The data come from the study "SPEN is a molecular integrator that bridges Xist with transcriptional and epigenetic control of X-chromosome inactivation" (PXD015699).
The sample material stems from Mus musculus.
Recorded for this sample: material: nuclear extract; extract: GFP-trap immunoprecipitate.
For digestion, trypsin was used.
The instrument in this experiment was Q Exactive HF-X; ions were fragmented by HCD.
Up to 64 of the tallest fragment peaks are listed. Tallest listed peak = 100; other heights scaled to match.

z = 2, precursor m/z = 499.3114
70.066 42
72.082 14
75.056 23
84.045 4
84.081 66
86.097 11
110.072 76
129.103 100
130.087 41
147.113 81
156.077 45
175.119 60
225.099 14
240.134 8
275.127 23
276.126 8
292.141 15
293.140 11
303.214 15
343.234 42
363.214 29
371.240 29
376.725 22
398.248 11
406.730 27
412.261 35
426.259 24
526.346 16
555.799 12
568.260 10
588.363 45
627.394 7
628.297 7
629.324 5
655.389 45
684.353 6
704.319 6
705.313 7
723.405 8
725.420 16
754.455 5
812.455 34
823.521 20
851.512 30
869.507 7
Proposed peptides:
- RQIKEPVK (high)
Modifications: none
Molecular formula: C44H80N14O12
Monoisotopic mass: 996.6080 Da
Precursor error: +0.2 ppm
From protein: PHD finger protein 14 (Phf14, Q9D4H9)
Residues: 795-802
Observed mass: 996.608 Da
Assignments: P immonium = 70.066 | V immonium = 72.082 | E-18 immonium = 84.045 | K-17 immonium = 84.081 | L/I immonium = 86.097 | y1-18 = 129.103 | y1-17 = 130.087 | y1 = 147.113 | y3 = 343.234 | b6^2 = 376.725 | b3 = 398.248 | b7^2 = 426.259 | b4 = 526.346 | a5 = 627.394 | b5 = 655.389 | a7 = 823.521 | b7 = 851.512